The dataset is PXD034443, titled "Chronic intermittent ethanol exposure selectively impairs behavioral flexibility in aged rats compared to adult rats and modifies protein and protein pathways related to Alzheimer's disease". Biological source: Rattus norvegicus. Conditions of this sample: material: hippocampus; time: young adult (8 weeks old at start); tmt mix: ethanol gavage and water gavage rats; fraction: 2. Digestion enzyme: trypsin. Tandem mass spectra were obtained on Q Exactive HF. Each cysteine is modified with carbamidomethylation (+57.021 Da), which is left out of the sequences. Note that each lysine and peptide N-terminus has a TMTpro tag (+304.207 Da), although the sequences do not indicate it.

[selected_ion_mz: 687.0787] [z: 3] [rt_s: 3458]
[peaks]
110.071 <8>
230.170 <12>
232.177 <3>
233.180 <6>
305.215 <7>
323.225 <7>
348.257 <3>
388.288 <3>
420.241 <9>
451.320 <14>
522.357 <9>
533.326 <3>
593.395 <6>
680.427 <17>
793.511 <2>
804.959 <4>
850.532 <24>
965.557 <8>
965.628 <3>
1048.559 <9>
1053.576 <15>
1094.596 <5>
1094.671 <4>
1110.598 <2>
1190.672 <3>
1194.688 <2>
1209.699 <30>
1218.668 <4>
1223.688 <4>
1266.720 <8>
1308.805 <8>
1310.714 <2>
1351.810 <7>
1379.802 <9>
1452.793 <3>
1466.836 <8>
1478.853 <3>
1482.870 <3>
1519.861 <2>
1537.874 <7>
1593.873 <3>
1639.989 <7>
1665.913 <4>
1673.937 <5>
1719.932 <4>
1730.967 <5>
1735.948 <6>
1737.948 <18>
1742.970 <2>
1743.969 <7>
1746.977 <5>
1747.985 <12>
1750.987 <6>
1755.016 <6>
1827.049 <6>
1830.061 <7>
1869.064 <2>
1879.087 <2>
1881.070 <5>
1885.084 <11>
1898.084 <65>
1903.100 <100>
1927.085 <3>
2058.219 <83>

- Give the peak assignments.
  y1 +K (451.320), y2 +A (522.357), y3 +A (593.395), y4 +S (680.427), y5 +I (793.511), y6 +G (850.532), y7 +D (965.557), y8 +E (1094.596), y10 +LK (1639.989), b1 +N[+0.9840] (420.241), b2 +L (533.326), b3 +K (965.628), b4 +E (1094.671), b5 +D (1209.699), b6 +G (1266.720), b7 +I (1379.802), b8 +S (1466.836), b9 +A (1537.874), b10^2+ +A (804.959), b9-18 (1519.861), a7 (1351.810), cleaved tag (305.215)

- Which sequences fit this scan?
  N[+0.9840]LKEDGISAAK [0.99]

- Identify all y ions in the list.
  y1, y2, y3, y4, y5, y6, y7, y8 and y10.

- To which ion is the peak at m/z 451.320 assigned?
  The peak at m/z 451.320 belongs to y1, i.e. the last residue (K), charge 1+.

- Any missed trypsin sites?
  The count is 1, after K3.

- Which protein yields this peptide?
  Guanine nucleotide-binding protein G(o) subunit alpha (Gnao1, P59215), residues 22 to 32.